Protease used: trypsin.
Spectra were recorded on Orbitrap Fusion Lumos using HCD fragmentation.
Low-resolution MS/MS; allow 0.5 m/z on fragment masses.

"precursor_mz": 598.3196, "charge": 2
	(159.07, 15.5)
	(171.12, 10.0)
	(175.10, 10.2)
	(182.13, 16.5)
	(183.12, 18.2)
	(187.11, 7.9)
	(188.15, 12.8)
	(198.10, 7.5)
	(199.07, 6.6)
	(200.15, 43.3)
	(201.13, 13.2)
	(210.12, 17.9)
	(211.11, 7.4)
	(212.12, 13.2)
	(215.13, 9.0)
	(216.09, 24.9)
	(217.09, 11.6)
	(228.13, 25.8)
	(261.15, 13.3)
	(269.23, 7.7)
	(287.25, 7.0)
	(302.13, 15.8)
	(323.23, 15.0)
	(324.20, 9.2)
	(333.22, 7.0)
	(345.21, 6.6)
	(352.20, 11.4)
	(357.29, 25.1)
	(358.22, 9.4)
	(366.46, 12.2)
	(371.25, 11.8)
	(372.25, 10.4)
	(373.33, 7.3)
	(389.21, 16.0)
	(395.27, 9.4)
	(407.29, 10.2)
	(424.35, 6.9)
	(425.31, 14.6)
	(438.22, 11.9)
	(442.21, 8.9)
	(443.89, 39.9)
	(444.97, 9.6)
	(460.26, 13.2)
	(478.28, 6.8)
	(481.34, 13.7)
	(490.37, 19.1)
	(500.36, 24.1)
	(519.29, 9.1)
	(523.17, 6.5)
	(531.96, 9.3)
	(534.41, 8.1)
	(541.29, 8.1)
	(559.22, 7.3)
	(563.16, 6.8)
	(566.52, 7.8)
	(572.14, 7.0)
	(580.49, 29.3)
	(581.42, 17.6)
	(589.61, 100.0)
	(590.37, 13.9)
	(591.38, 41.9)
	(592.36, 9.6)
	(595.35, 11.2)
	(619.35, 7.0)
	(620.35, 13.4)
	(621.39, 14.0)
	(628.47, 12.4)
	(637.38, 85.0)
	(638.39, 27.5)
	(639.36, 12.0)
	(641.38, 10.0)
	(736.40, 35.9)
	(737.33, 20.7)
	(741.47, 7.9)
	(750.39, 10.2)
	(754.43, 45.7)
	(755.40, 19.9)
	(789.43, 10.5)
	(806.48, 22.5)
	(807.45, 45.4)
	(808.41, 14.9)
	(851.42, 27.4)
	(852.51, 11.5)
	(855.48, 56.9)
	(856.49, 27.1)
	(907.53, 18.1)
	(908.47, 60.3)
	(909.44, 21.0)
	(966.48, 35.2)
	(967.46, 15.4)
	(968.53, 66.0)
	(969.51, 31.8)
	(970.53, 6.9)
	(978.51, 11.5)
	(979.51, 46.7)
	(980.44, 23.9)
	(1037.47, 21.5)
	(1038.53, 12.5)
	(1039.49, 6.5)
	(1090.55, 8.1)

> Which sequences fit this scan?
QVITYTTQNK
Assignment confidence: firm

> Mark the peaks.
200.15 -> a2+, 210.12 -> b2-H2O+, 228.13 -> b2+, 261.15 -> y2+, 287.25 -> y5-H2O++, 323.23 -> b3-H2O+, 371.25 -> y3-H2O+, 389.21 -> y3+, 424.35 -> b4-H2O+, 425.31 -> b4-NH3+, 442.21 -> b4+, 490.37 -> y4+, 534.41 -> y9++, 589.61 -> parent-H2O++, 591.38 -> y5+, 592.36 -> y5+ isotope, 754.43 -> y6+, 755.40 -> y6+ isotope, 789.43 -> b7-H2O+, 807.45 -> b7+, 808.41 -> b7+ isotope, 855.48 -> y7+, 856.49 -> y7+ isotope, 968.53 -> y8+, 969.51 -> y8+ isotope

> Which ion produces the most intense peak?
The peak at m/z 589.61 is the ion parent-H2O++, which here means the whole peptide after loss of water.

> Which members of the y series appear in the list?
y2, y3, y4, y5, y6, y7, y8 and y9.